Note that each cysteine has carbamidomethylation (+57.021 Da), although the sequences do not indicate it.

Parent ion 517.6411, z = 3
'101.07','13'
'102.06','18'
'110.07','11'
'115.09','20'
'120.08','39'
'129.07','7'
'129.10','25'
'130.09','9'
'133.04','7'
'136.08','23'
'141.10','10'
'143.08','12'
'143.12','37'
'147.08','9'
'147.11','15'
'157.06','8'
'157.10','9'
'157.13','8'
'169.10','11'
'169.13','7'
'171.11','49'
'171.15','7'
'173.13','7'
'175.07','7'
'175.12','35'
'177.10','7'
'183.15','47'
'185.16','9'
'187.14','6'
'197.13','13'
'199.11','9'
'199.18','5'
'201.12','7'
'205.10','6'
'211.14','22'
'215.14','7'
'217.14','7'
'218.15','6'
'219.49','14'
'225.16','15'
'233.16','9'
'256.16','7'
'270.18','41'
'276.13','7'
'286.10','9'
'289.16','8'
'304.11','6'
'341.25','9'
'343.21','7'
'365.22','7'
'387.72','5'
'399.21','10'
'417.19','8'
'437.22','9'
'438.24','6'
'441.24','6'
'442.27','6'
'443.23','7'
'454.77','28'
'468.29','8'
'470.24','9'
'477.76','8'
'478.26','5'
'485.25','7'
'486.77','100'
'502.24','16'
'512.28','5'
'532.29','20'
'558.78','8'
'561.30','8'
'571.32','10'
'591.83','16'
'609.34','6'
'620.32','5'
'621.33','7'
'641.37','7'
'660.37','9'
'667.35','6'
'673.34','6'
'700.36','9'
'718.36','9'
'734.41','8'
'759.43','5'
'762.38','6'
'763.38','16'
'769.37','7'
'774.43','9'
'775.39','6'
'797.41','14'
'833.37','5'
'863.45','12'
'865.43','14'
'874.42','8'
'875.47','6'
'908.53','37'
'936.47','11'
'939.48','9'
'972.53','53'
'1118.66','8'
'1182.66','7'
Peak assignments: 175.12: y1, 532.29: y4, 774.43: y6, 387.72: y6++, 875.47: y7, 438.24: y7++, 972.53: y8, 486.77: y8++, 1182.66: y10, 591.83: y10++, 641.37: y11++, 171.11: b2, 270.18: b3, 468.29: y4-CH4SO, 908.53: y8-CH4SO, 454.77: y8-CH4SO++, 477.76: y8-H2O++, 478.26: y8-NH3++, 1118.66: y10-CH4SO, 143.12: a2, 256.16: GVV internal, 441.24: PTNK internal
Rank 1: IGVVPIPTNKPM[Oxidation]IR
Certainty: confident, 99%
PTMs: oxidation on M12
Molecular formula: C70H123N19O18S
Error: +0.0 ppm
Backbone bonds with an ion: 8 of 13
Residues whose order the peaks leave open: I1-G2, P5-I6, N9-K10, P11-I13

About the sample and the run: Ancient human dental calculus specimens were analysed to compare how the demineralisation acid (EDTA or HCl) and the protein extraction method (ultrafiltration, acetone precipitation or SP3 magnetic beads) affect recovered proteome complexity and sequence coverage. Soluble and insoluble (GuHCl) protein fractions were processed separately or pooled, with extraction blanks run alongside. Cleavage enzyme: trypsin.